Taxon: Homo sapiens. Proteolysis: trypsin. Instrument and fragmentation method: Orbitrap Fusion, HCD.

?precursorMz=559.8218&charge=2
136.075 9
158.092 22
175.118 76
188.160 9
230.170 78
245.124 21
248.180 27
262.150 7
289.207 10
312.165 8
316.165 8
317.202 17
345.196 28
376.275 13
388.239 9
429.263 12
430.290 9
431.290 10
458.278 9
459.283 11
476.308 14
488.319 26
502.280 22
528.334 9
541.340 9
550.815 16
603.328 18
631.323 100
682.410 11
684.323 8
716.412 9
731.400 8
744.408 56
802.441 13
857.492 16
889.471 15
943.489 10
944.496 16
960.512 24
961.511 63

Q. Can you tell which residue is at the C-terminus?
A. Arginine, written R.

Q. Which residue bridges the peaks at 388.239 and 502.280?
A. The gap comes to 114.041. The residue that fits is asparagine (N), residue mass 114.043.

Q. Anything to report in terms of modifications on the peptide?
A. Yes, the peptide carries a TMT 6/10/11-plex tag on the N-terminus.

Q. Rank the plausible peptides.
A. (tmt)-SANELLSR, probability 99%

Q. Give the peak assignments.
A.
b4: 631.32
whole tag: 230.17
y1: 175.12
b5: 744.41
y4: 488.32
b3: 502.28
y1-NH3: 158.09
y2-NH3: 245.12
a4: 603.33
b1: 317.20
b6: 857.49
p-H2O++: 550.82
y7: 802.44
a1: 289.21
b2: 388.24
a5: 716.41
y6: 731.40
y2: 262.15